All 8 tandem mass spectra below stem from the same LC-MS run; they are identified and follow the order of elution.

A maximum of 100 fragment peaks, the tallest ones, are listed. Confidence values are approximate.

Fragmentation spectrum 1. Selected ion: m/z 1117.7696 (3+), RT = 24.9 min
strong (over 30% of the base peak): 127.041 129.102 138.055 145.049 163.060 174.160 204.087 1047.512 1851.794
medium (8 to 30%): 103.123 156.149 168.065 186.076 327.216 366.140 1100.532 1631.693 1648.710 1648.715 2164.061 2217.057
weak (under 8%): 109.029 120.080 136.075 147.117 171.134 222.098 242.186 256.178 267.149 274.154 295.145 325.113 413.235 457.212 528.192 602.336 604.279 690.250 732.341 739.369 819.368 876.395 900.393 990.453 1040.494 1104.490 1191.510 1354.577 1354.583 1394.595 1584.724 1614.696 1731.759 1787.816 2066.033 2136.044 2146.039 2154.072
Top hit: FFYSNN(HexNAc2Hex8)GSQFYM(ox)K - 90%
Elemental formula: C141H207N19O72S
Share of listed intensity explained: 49%
Backbone bonds with an ion: 8 of 12
Order not shown by the fragments: Y11-K13
Fragment ions: y(1)-H2O = 129.102, HexNAc = 204.087, HexNAc fragment = 138.055, Y1 = 1851.794, HexNAc-2H2O = 168.065, Y0 = 1648.710, HexHexNAc = 366.140, HexNAc-H2O = 186.076, y(7) = 876.395, b(2) = 295.145, Hex2HexNAc = 528.192, y(3) = 457.212, a(2) = 267.149, y(4) = 604.279, y(10) = 1191.510, y(11) = 1354.577, imm. F = 120.080, y(5) = 732.341, y(6) = 819.368, imm. Y = 136.075, y(9) = 1104.490

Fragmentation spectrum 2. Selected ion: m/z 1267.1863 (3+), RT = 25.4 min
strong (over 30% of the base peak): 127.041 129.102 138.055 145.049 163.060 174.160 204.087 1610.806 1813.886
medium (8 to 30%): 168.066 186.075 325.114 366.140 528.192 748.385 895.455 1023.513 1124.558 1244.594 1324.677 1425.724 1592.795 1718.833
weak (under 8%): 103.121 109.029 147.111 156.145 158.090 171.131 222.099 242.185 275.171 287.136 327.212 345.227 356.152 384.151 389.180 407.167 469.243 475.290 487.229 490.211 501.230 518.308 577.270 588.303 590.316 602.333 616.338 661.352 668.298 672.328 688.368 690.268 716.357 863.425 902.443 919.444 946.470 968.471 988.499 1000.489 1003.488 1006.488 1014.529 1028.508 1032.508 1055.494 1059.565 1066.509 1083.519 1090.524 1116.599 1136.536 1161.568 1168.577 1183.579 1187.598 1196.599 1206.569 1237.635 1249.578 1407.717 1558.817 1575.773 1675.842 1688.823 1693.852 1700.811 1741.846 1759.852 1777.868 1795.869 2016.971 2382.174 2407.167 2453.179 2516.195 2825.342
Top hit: N(HexNAc2Hex11)ATSLTQFSADSLQK - 90%
Elemental formula: C150H247N21O91
Share of listed intensity explained: 51%
Backbone bonds with an ion: 12 of 14
Order not shown by the fragments: N1-A2, S12-L13
Fragment ions: HexNAc = 204.087, y(1)-H2O = 129.102, Y0 = 1610.806, HexNAc fragment = 138.055, Y1 = 1813.886, HexHexNAc = 366.140, HexNAc-2H2O = 168.066, y(10) = 1124.558, y(8) = 895.455, HexNAc-H2O = 186.075, y(7) = 748.385, Hex2HexNAc = 528.192, y(13) = 1425.724, y(12) = 1324.677, y(9) = 1023.513, y(1) = 147.111, y(11) = 1237.635, y(6) = 661.352, y(5) = 590.316, y(4) = 475.290, Y2 = 2016.971, b(8) = 863.425, a(7) = 688.368, b(5)-H2O = 469.243, y(9)-NH3 = 1006.488, y(2) = 275.171, b(11) = 1136.536, b(4)-H2O = 356.152, y(13)-H2O = 1407.717, b(7) = 716.357, b(6) = 588.303, b(3) = 287.136, a(2) = 158.090, b(10)-H2O = 1003.488

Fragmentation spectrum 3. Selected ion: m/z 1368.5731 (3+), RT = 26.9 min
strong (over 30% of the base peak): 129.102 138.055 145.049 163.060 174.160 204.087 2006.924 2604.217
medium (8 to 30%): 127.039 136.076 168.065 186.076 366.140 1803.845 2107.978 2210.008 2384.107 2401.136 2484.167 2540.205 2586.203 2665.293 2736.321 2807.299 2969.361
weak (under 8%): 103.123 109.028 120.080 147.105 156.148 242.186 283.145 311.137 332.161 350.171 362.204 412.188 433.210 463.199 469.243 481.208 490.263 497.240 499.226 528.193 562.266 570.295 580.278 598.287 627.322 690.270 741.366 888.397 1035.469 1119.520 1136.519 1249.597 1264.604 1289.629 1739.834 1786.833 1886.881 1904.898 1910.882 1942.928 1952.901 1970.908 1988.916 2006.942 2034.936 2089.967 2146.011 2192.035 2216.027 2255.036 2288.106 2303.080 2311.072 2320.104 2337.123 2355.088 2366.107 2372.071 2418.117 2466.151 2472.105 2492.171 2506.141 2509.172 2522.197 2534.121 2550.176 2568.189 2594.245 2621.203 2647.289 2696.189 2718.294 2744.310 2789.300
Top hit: VSYFTPGSAQN(HexNAc2Hex8)LTFM(ox)NHQGGTK - 90%
Elemental formula: C169H263N31O84S
Share of listed intensity explained: 49%
Backbone bonds with an ion: 12 of 21
Order not shown by the fragments: V1-Y3, P6-N11, G19-T21
Fragment ions: Y1 = 2604.217, HexNAc = 204.087, y(1)-H2O = 129.102, HexNAc fragment = 138.055, Y0 = 2401.136, HexNAc-2H2O = 168.065, Y2 = 2807.299, HexHexNAc = 366.140, HexNAc-H2O = 186.076, imm. Y = 136.076, y(17) = 1803.845, Y3 = 2969.361, b(3)-H2O = 332.161, y(10) = 1136.519, b(21) = 2255.036, b(5)-H2O = 580.278, y(18)-H2O = 1886.881, y(9) = 1035.469, y(17)-NH3 = 1786.833, y(18) = 1904.898, b(5) = 598.287, Hex2HexNAc = 528.193, a(4) = 469.243, y(8) = 888.397, y(4) = 362.204, y(7) = 741.366, y(11) = 1249.597, b(3) = 350.171, b(20)-CH4SO = 2089.967, y(5) = 490.263, b(4) = 497.240, internal YFT = 412.188, y(6) = 627.322, internal YF-CO = 283.145, a(5) = 570.295, y(19)-NH3 = 2034.936, imm. F = 120.080, internal YF = 311.137

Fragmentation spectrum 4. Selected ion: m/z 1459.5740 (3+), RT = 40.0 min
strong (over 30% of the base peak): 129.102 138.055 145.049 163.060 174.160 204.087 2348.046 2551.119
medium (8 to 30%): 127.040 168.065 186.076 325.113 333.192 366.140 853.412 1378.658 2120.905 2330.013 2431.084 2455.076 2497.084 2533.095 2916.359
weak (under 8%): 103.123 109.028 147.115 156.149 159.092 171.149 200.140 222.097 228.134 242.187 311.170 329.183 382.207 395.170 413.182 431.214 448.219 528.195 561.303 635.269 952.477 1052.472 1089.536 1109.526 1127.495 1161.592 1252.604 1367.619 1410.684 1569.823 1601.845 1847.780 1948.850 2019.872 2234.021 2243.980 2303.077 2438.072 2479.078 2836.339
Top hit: N(HexNAc2Hex10)LTATSYDDDYHVYEIDWK selected as M+2 - 90%
Elemental formula: C182H272N26O97
Share of listed intensity explained: 59%
Backbone bonds with an ion: 14 of 18
Order not shown by the fragments: S6-D9, Y14-E15
Fragment ions: Y0 = 2348.046, HexNAc = 204.087, Y1 = 2551.119, y(1)-H2O = 129.102, HexNAc fragment = 138.055, HexNAc-2H2O = 168.065, y(17) = 2120.905, y(2) = 333.192, HexHexNAc = 366.140, HexNAc-H2O = 186.076, y(6) = 853.412, y(16) = 2019.872, y(3) = 448.219, y(9) = 1252.604, y(15) = 1948.850, y(14) = 1847.780, Hex2HexNAc = 528.195, y(4) = 561.303, y(7) = 952.477, y(10) = 1367.619, b(2) = 228.134, y(18) = 2234.021, a(2) = 200.140, y(8) = 1089.536, y(1) = 147.115, b(4)-H2O = 382.207, b(3)-H2O = 311.170, imm. W = 159.092, b(3) = 329.183

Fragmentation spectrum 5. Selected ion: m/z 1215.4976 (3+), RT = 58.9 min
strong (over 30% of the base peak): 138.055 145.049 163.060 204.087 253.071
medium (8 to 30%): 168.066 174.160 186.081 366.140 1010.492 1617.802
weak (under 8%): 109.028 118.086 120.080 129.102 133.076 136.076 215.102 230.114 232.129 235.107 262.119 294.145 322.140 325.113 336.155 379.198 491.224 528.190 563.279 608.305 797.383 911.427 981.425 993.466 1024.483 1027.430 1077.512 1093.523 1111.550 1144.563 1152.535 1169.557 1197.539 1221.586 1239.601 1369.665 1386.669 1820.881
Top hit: AYTINSFN(HexNAc2Hex10)VTQFNV - 90%
Elemental formula: C150H234N20O83
Share of listed intensity explained: 57%
Backbone bonds with an ion: 11 of 13
Order not shown by the fragments: A1-Y2, S6-F7
Fragment ions: HexNAc = 204.087, HexNAc fragment = 138.055, HexNAc-2H2O = 168.066, HexHexNAc = 366.140, b(9) = 1010.492, Y0 = 1617.802, b(9)-NH3 = 993.466, Hex2HexNAc = 528.190, b(12) = 1386.669, y(5) = 608.305, b(10)-H2O = 1093.523, y(3) = 379.198, Y1 = 1820.881, b(11) = 1239.601, y(2) = 232.129, b(11)-H2O = 1221.586, internal FN = 262.119, y(10)-NH3 = 1152.535, y(10) = 1169.557, b(7) = 797.383, b(10) = 1111.550, internal TQ = 230.114, imm. F = 120.080, b(8) = 911.427, b(5) = 563.279, internal TQFN = 491.224, imm. Y = 136.076, y(2)-NH3 = 215.102, b(3) = 336.155, y(1) = 118.086, b(2) = 235.107

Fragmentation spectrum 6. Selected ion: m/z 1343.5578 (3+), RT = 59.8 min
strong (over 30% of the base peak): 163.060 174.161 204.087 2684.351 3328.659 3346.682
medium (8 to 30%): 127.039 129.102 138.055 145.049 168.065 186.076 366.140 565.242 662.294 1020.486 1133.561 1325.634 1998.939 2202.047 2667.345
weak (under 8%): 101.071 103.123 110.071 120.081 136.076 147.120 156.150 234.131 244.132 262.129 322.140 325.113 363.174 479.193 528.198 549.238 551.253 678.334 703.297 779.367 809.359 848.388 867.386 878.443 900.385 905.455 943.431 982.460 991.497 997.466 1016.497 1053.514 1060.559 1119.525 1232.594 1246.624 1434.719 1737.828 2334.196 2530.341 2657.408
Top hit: NFTSDTSLIDNLLSDESK with an N-glycan of about 2029 Da, composition not settled, taking the precursor as the M+1 isotope peak - 90%
Fragment ions: HexNAc = 204.087, y(1)-H2O = 129.102, HexNAc fragment = 138.055, Y0 = 1998.939, HexHexNAc = 366.140, y(9) = 1020.486, y(5) = 565.242, Y1 = 2202.047, y(10) = 1133.561, HexNAc-2H2O = 168.065, HexNAc-H2O = 186.076, y(8) = 905.455, y(6) = 678.334, y(16) = 1737.828, b(13) = 1434.719, Hex2HexNAc = 528.198, b(8)-H2O = 848.388, imm. F = 120.081

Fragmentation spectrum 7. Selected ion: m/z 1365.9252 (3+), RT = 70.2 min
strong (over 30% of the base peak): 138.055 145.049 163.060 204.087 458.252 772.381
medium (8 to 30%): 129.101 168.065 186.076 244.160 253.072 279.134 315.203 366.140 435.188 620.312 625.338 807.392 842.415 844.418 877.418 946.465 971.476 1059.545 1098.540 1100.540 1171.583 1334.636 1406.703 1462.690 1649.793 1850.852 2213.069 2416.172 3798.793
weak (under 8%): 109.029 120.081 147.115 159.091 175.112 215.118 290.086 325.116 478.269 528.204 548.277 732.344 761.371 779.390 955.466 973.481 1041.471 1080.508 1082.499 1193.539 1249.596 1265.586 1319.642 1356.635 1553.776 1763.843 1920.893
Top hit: EITTTNFSM(ox)LITGYFYAPK carrying about 1882 Da of N-glycan of unsettled composition, taking the precursor as the M+1 isotope peak - 90%
Fragment ions: HexNAc = 204.087, HexNAc fragment = 138.055, HexNAc-2H2O = 168.065, y(8) = 946.465, HexHexNAc = 366.140, HexNAc-H2O = 186.076, y(12) = 1406.703, y(9) = 1059.545, Y0 = 2213.069, b(7) = 807.392, y(14)-H2O = 1649.793, y(1)-H2O = 129.101, y(3) = 315.203, y(5) = 625.338, Y1 = 2416.172, y(13) = 1553.776, y(4) = 478.269, b(11)-H2O = 1249.596, y(1) = 147.115, b(9) = 1041.471, imm. F = 120.081

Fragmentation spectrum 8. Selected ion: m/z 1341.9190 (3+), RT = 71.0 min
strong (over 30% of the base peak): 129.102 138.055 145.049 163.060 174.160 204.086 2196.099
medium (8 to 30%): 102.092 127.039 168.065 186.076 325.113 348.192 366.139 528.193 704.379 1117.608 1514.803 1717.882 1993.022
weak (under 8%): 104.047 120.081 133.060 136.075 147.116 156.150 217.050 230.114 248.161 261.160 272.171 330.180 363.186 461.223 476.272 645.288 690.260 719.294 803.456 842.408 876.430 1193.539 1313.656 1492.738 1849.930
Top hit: FISMPSNVSNIVDLLDTK with an N-glycan of about 2029 Da, composition not settled, taking the precursor as the M+2 isotope peak - 90%
Fragment ions: HexNAc = 204.086, HexNAc fragment = 138.055, y(1)-H2O = 129.102, Y1 = 2196.099, HexNAc-2H2O = 168.065, HexHexNAc = 366.139, Y0 = 1993.022, y(10) = 1117.608, HexNAc-H2O = 186.076, y(14) = 1514.803, Hex2HexNAc = 528.193, b(3) = 348.192, y(6) = 704.379, y(3) = 363.186, b(3)-H2O = 330.180, y(7) = 803.456, imm. F = 120.081, y(2) = 248.161, y(4) = 476.272, b(8) = 876.430, b(4)-H2O = 461.223, b(2) = 261.160, y(1) = 147.116

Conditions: Peptides were produced with trypsin as the protease.